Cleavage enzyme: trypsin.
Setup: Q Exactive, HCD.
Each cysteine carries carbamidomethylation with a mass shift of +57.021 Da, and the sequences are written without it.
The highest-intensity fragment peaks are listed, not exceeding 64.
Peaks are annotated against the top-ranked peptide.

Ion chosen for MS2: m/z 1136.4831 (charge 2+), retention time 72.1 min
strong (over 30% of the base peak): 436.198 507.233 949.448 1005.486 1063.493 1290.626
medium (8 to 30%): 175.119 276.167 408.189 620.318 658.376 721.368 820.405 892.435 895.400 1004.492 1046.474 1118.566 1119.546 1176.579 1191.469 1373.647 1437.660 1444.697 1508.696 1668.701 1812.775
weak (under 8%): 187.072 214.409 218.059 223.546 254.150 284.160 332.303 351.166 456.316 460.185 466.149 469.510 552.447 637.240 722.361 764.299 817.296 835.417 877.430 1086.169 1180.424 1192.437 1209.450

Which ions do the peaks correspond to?
175.119 y1; 276.167 y2; 436.198 y3; 507.233 y4; 620.318 y5; 721.368 y6; 835.417 y7; 892.435 y8; 949.448 y9; 1063.493 y10; 1176.579 y11; 1290.626 y12; 1437.660 y13; 1508.696 y14; 1812.775 y17; 187.072 b2; 460.185 b4; 1046.474 y10-17; 1444.697 y14-64; 817.296 b8-18; 1191.469 b11-18; 1192.437 b11-17; 218.059 CG internal

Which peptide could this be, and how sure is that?
EGICGSCAM[+15.9949]NINGGNTLACTR (0.99)

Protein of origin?
Succinate dehydrogenase [ubiquinone] iron-sulfur subunit, mitochondrial (Sdhb, P21913), residues 97 to 117; the same sequence is also encoded elsewhere (other genes: 1).

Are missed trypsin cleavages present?
It has none.

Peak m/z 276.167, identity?
m/z 276.167 = y2; the last 2 residues (TR), charge 1+.